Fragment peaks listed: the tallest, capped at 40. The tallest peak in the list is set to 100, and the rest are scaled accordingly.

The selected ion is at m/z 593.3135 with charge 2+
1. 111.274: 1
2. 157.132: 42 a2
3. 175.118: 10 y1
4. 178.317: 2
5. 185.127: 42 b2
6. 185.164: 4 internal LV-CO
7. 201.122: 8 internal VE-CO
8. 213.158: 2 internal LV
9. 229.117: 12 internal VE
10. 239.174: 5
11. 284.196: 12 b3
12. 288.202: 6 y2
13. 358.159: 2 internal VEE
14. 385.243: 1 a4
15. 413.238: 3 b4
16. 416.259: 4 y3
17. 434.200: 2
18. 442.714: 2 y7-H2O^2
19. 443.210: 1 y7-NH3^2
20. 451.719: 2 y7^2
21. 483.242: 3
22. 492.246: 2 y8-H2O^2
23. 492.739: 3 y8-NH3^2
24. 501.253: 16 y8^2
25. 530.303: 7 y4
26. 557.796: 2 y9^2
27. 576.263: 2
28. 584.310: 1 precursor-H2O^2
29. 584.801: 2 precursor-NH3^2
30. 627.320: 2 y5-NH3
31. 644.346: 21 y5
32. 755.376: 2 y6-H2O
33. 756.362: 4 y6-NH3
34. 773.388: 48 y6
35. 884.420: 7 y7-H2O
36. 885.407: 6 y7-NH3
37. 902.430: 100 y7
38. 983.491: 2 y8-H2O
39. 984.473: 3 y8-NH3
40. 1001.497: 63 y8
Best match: ALVEENNQLR
How sure: 99%
Mods: none; Formula: C49H84N16O18; Calculated monoisotopic mass: 1184.6149 Da; Cleavages seen: 9 of 9; Neutral mass: 1184.612 Da

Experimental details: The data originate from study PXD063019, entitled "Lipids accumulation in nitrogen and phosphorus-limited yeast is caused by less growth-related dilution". Species listed for the study: Yarrowia lipolytica and Rhodotorula toruloides. Experimental condition: strain: IFO0880; material: cells; method: label-free data-dependent acquisition, Orbitrap Fusion Lumos. The protein sample was treated with trypsin for digestion. For these spectra the fragmentation method was HCD.